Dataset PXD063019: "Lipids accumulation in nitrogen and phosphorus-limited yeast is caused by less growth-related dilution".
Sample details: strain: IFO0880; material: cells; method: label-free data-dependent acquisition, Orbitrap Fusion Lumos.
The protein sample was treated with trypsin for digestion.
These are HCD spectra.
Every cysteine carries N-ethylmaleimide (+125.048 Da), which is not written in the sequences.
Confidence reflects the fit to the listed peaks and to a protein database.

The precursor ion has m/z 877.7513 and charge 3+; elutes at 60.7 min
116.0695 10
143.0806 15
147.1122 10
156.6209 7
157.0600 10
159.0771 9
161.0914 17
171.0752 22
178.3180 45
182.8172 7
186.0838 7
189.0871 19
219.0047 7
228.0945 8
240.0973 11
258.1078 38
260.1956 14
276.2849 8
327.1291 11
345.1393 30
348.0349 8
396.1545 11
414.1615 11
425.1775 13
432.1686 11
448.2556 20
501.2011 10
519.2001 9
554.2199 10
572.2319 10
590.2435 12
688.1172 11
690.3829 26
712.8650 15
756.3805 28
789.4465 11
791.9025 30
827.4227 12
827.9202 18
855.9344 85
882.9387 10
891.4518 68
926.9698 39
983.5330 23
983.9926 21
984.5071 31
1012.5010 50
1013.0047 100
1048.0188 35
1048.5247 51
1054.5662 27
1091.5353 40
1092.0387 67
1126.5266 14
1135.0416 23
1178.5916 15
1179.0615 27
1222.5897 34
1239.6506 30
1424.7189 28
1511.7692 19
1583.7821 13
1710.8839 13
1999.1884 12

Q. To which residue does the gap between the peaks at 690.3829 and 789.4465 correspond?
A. The interval measures 99.0636 and matches valine (V), residue mass 99.0684.

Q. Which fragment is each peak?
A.
* 143.0806 = internal-AA
* 147.1122 = y1+
* 159.0771 = internal-SA
* 161.0914 = a2+
* 171.0752 = b2-H2O+
* 189.0871 = b2+
* 258.1078 = b3-H2O+
* 260.1956 = y2+
* 345.1393 = b4-H2O+
* 432.1686 = b5-H2O+
* 448.2556 = y4+
* 519.2001 = b6-H2O+
* 590.2435 = b7-H2O+
* 690.3829 = y6+
* 712.8650 = y15++
* 756.3805 = y16++
* 789.4465 = y7+
* 791.9025 = y17++
* 827.4227 = y18++
* 827.9202 = y18++ isotope
* 855.9344 = y19++
* 882.9387 = y20-NH3++
* 891.4518 = y20++
* 926.9698 = y21++
* 983.5330 = y9+
* 983.9926 = y22++
* 1012.5010 = y23++
* 1013.0047 = y23++ isotope
* 1048.0188 = y24++
* 1048.5247 = y24++ isotope
* 1054.5662 = y10+
* 1091.5353 = y25++
* 1092.0387 = y25++ isotope
* 1126.5266 = y26-NH3++
* 1135.0416 = y26++
* 1239.6506 = y12+
* 1424.7189 = y15+
* 1511.7692 = y16+

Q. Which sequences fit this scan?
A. STSSSSAGNAAGAASGGAGQAGHVLEGMLK
How sure: almost certain
Other contenders: none

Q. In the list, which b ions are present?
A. b2.

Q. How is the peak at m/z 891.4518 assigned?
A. m/z 891.4518: y20++, the last 20 residues (AGAASGGAGQAGHVLEGMLK), charge 2+.

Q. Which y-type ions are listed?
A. y1, y2, y4, y6, y7, y9, y10, y12, y15, y16, y17, y18, y19, y20, y21, y22, y23, y24, y25 and y26.